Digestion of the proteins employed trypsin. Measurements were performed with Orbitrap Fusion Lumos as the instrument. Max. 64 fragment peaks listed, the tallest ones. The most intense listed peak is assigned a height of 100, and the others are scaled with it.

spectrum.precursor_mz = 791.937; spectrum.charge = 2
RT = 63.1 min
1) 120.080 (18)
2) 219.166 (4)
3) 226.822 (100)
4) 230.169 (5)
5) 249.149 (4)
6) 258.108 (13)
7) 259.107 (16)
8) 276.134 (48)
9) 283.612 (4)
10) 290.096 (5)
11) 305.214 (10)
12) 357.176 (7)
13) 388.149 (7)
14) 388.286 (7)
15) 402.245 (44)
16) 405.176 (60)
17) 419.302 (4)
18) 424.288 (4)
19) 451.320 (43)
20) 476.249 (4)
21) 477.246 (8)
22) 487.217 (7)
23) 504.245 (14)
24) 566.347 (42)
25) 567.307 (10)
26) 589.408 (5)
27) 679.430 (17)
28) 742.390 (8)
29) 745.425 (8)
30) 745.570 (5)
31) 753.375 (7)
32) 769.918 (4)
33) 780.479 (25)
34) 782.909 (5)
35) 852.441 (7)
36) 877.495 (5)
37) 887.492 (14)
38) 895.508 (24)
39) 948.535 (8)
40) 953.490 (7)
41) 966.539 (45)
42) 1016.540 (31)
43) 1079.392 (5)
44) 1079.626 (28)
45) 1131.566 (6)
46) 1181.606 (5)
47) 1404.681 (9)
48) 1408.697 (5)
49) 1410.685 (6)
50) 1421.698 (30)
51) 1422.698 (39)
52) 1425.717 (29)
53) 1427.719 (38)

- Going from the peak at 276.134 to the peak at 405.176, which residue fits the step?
  The match is glutamate (E): gap 129.042, residue mass 129.043.

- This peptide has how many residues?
  Number of residues: 11.

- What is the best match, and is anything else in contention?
  FQEVIADTIDK[+304.2071]
Probability: 99%

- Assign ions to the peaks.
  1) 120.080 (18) F immonium
2) 219.166 (4) ?
3) 226.822 (100) ?
4) 230.169 (5) ?
5) 249.149 (4) ?
6) 258.108 (13) internal QE
7) 259.107 (16) b2-NH3
8) 276.134 (48) b2
9) 283.612 (4) ?
10) 290.096 (5) ?
11) 305.214 (10) tag ion
12) 357.176 (7) internal QEV
13) 388.149 (7) b3-NH3
14) 388.286 (7) ?
15) 402.245 (44) ?
16) 405.176 (60) b3
17) 419.302 (4) ?
18) 424.288 (4) ?
19) 451.320 (43) y1
20) 476.249 (4) a4
21) 477.246 (8) ?
22) 487.217 (7) b4-NH3
23) 504.245 (14) b4
24) 566.347 (42) y2
25) 567.307 (10) ?
26) 589.408 (5) ?
27) 679.430 (17) y3
28) 742.390 (8) ?
29) 745.425 (8) ?
30) 745.570 (5) ?
31) 753.375 (7) ?
32) 769.918 (4) ?
33) 780.479 (25) y4
34) 782.909 (5) ?
35) 852.441 (7) ?
36) 877.495 (5) y5-H2O
37) 887.492 (14) ?
38) 895.508 (24) y5
39) 948.535 (8) y6-H2O
40) 953.490 (7) ?
41) 966.539 (45) y6
42) 1016.540 (31) ?
43) 1079.392 (5) ?
44) 1079.626 (28) y7
45) 1131.566 (6) ?
46) 1181.606 (5) ?
47) 1404.681 (9) ?
48) 1408.697 (5) ?
49) 1410.685 (6) ?
50) 1421.698 (30) ?
51) 1422.698 (39) ?
52) 1425.717 (29) ?
53) 1427.719 (38) ?

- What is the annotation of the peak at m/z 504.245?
  The ion observed at m/z 504.245 is b4. It represents the first 4 residues (FQEV), charge 1+.

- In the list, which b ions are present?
  b2, b3 and b4.

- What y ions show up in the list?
  y1, y2, y3, y4, y5, y6 and y7.